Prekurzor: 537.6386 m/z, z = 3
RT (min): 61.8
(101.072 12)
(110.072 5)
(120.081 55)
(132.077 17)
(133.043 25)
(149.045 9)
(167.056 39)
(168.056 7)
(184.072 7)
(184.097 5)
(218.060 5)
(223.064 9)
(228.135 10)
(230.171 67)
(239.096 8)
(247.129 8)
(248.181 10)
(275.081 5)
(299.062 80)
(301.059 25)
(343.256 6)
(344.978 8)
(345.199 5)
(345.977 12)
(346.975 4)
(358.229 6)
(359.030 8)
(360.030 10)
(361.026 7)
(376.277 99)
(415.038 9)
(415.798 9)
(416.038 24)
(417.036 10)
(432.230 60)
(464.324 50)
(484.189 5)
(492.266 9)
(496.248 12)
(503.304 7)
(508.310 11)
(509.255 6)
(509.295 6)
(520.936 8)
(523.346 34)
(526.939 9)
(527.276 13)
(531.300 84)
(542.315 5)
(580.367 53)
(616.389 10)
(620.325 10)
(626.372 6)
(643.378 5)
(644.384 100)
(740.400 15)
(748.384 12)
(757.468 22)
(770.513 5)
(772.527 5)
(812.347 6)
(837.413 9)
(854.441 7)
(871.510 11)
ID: (+229.16)-SDVLLNC(+57.02)GFK(+229.16)
Est. probability: 99%
Lower-ranked matches: none
Monoisotopic mass: 1609.8904 Da | Precursor error: +2.2 ppm | Share of listed intensity explained: 56% | Cleavages seen: 8 of 9 | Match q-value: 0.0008 | From protein: TAP binding protein like (tapbpl, I3K576) | Precursor neutral mass: 1609.894 Da | Residues whose order the peaks leave open: S1-D2
Annotation: 120.081 is immonium F; 133.043 is immonium C(cam); 218.060 is int C(+57.02)G; 228.135 is int LN; 230.171 is tag ion; 275.081 is int NC(+57.02); 376.277 is y1+; 432.230 is b2+; 503.304 is a3+; 523.346 is y2+; 531.300 is b3+; 580.367 is y3+; 616.389 is a4+; 626.372 is b4-H2O+; 644.384 is b4+; 740.400 is y4+; 757.468 is b5+; 837.413 is y5-NH3+; 854.441 is y5+; 871.510 is b6+

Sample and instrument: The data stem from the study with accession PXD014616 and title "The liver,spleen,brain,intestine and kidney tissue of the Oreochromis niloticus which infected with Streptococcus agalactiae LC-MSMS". Sample: Oreochromis niloticus niloticus. Recorded for this sample: fraction: 5. Enzymatic digestion was performed using trypsin. Fragmentation: HCD; instrument: Q Exactive.